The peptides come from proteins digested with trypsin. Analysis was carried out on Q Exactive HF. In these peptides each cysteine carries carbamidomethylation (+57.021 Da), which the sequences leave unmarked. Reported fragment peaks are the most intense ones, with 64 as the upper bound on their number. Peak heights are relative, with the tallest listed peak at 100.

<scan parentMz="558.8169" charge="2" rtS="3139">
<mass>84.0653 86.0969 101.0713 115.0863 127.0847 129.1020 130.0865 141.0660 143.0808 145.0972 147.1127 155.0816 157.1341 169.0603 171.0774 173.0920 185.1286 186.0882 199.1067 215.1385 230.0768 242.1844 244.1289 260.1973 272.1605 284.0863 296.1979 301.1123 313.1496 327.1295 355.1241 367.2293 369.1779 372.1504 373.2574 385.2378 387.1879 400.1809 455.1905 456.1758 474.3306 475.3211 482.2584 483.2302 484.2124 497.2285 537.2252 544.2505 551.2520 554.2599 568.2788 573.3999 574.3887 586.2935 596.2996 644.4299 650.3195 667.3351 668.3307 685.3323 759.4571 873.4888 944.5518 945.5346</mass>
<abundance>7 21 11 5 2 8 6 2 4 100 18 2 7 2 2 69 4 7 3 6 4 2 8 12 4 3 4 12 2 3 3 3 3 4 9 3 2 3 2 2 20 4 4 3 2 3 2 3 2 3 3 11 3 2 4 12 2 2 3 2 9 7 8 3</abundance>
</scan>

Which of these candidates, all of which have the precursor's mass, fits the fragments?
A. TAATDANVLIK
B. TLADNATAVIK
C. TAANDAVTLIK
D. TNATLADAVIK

Choose C, TAANDAVTLIK.

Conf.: very strong, 99%
Assigned peaks: 147.1127 is y1, 260.1973 is y2, 474.3306 is y4, 573.3999 is y5, 644.4299 is y6, 759.4571 is y7, 873.4888 is y8, 944.5518 is y9, 173.0920 is b2, 244.1289 is b3, 129.1020 is y1-H2O, 130.0865 is y1-NH3, 242.1844 is y2-H2O, 155.0816 is b2-H2O, 455.1905 is b5-H2O, 456.1758 is b5-NH3, 145.0972 is a2, 115.0863 is internal AA-CO, 143.0808 is internal AA, 186.0882 is internal AN, 215.1385 is internal TL, 230.0768 is internal ND, 272.1605 is internal AVT, 301.1123 is internal AND, 372.1504 is internal AAND, 387.1879 is internal DAVT, 400.1809 is internal NDAV, 86.0969 is immonium L/I